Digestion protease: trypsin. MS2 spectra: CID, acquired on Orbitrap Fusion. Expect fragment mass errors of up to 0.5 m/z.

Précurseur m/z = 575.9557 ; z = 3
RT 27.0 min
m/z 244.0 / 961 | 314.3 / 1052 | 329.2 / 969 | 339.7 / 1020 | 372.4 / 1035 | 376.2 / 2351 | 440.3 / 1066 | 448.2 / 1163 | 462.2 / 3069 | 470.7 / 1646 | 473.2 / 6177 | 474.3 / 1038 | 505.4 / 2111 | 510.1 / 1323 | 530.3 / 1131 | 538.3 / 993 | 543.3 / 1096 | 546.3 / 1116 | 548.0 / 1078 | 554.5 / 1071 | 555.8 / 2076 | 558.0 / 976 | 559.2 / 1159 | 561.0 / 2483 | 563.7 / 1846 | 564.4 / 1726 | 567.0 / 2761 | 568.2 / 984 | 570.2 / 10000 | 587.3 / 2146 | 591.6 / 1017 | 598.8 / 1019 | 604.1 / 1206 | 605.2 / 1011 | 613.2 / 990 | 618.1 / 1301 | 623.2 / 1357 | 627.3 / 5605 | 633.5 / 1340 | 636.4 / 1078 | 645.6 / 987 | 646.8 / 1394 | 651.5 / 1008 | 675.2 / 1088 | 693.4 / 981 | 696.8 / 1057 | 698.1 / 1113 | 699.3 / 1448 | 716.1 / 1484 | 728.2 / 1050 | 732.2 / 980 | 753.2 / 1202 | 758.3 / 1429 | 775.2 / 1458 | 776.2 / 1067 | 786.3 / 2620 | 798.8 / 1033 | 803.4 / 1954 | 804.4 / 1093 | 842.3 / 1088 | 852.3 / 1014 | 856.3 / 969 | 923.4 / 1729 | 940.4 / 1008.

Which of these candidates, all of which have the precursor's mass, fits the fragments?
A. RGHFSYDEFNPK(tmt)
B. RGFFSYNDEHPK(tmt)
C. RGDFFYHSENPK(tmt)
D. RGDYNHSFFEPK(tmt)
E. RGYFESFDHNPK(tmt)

C
b and y ions that find a matching peak: 5 for A, 5 for B, 16 for C, 8 for D and 6 for E.

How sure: 99%
Fragment matches:
329.2,b3
376.2,y1
462.2,b7++
470.7,y6++
473.2,y2
474.3,y2 M+1
587.3,y3
623.2,b5
627.3,b10++
786.3,b6
803.4,y5
804.4,y5 M+1
923.4,b7
940.4,y6